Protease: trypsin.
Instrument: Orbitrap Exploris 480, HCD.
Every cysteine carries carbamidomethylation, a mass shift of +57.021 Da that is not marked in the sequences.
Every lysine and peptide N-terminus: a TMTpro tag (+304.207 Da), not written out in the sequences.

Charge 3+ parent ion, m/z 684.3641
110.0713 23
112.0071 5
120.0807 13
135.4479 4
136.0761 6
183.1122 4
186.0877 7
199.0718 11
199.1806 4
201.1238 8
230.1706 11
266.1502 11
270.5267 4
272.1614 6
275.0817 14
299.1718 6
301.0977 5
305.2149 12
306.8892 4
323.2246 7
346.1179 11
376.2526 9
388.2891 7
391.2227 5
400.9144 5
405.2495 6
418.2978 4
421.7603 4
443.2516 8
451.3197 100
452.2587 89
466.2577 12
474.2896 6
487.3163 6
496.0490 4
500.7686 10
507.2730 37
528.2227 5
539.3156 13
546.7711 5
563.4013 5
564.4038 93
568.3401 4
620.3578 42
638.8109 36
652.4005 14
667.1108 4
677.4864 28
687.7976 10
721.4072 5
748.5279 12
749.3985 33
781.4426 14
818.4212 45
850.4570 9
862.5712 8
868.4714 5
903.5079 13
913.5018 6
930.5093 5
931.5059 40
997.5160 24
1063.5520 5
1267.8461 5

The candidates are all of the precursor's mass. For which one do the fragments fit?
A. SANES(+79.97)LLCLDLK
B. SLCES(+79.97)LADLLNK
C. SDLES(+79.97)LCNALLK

Selected: C, SDLES(+79.97)LCNALLK.

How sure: firm
Assignments: 451.3197 (y1 +K), 564.4038 (y2 +L), 677.4864 (y3 +L), 748.5279 (y4 +A), 862.5712 (y5 +N), 568.3401 (y7(2+) +LC), 507.2730 (b2 +SD), 620.3578 (b3 +L), 749.3985 (b4 +E), 818.4212 (b5-98), 931.5059 (b6-98), 721.4072 (a4), 186.0877 (NA internal), 275.0817 (CN internal), 299.1718 (NAL internal), 346.1179 (CNA internal), 305.2149 (tag ion)